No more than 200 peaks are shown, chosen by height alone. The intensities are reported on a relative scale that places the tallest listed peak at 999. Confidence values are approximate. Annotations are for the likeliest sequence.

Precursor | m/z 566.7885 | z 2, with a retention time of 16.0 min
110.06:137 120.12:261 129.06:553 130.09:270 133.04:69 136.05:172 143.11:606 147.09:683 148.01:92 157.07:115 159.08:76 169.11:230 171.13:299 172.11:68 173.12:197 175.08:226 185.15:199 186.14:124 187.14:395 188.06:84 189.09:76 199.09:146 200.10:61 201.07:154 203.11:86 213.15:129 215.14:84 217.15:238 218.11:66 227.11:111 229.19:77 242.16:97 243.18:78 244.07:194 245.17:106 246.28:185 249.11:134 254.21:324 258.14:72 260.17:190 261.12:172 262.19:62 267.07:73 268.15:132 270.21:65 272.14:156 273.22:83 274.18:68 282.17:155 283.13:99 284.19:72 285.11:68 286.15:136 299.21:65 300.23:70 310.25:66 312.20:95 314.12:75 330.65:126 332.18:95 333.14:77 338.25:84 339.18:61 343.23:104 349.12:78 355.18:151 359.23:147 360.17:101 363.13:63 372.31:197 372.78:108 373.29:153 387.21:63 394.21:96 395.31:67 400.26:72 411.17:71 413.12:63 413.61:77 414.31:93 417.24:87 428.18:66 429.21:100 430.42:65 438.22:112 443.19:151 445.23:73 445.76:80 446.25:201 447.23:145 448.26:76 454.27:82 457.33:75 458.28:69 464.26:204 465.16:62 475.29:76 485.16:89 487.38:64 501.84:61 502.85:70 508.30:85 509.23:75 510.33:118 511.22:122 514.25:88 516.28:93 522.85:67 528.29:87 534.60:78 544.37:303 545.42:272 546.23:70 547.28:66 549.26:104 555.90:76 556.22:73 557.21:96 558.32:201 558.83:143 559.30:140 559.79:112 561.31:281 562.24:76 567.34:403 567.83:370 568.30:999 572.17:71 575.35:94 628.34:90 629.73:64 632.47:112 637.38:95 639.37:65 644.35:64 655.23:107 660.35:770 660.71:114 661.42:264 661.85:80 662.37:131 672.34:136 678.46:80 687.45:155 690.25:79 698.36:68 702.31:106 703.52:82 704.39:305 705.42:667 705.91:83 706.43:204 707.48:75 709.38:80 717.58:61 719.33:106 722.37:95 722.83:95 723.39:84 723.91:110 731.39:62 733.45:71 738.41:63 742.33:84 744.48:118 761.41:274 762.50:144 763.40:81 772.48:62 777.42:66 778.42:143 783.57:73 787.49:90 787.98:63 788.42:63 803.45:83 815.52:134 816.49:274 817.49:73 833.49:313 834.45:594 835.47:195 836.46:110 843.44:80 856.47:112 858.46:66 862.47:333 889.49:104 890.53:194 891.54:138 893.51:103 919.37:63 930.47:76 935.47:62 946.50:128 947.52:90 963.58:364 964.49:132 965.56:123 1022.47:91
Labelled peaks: 147.09 y1; 260.17 y2; 373.29 y3; 487.38 y4; 544.37 y5; 704.39 y6; 833.49 y7; 946.50 y8; 187.14 b2; 300.23 b3; 429.21 b4; 129.06 y1-18; 242.16 y2-18; 169.11 b2-18; 282.17 b3-18; 411.17 b4-18; 742.33 b7-18; 159.08 a2; 272.14 a3; 947.52 y8 13C
Possible peptides:
  EGIEC[Carbamidomethyl]GNIIK - 99%
Theoretical neutral mass: 1131.5594 Da; Precursor mass error: +2.7 ppm; Bonds covered: 8 of 9; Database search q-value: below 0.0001; Protein match: UDP-N-acetylglucosamine 2-epimerase domain-containing protein (Nmar_0147, A9A1S6); Observed mass: 1131.562 Da; Order not shown by the fragments: E1-G2

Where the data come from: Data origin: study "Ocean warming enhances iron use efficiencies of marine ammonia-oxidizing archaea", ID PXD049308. Sampled organism(s): Nitrosopumilus maritimus SCM1. Experimental condition: strain: SCM1; material: whole cells; medium: trace metal clean medium with 1 mM ammonia. Protease: trypsin. The data come from Orbitrap Fusion. Expect fragment mass errors of up to 0.5 m/z.